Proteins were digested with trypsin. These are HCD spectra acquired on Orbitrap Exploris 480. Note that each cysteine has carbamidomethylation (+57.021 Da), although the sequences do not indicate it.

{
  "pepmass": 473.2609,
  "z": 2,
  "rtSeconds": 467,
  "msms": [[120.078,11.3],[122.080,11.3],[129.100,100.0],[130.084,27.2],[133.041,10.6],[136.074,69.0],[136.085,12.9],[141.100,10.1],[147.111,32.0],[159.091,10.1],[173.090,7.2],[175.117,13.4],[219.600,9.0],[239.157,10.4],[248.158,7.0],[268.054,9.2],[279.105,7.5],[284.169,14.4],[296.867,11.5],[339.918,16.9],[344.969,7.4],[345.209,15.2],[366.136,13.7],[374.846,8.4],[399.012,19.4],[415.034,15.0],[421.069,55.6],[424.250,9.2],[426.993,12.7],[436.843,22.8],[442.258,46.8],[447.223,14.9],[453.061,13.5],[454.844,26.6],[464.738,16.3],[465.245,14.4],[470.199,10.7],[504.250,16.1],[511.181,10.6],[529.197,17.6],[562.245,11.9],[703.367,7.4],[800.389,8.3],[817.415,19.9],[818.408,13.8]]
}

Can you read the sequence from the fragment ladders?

The precursor sits at m/z 473.2609 with charge 2+, so the neutral mass is 944.507 Da.

Starting from water plus a proton (19.018), the y series reads from the C-terminus:
y1 147.111: +128.093 = K
y2 248.158: +101.047 = T
y3 345.209: +97.051 = P
y4 442.258: +97.049 = P
y6 703.367: +261.109 = possibly F + N
y7 817.415: +114.048 = N
Delta (MH+ - last y): 128.10 = K

Result: KN[261.109]PPTK, incomplete where a mass is shown.

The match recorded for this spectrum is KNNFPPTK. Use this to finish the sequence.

261.109 Da is NF, whose residues add up to 261.111.
Whole peptide: calculated 944.508 Da, measured 944.507.

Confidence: 0.99
Annotation: {"147.111": "y1", "248.158": "y2", "345.209": "y3", "442.258": "y4", "703.367": "y6", "817.415": "y7", "504.250": "b4", "129.100": "y1-H2O", "130.084": "y1-NH3", "424.250": "y4-H2O", "800.389": "y7-NH3", "464.738": "prec-NH3^2", "120.078": "imm(F)"}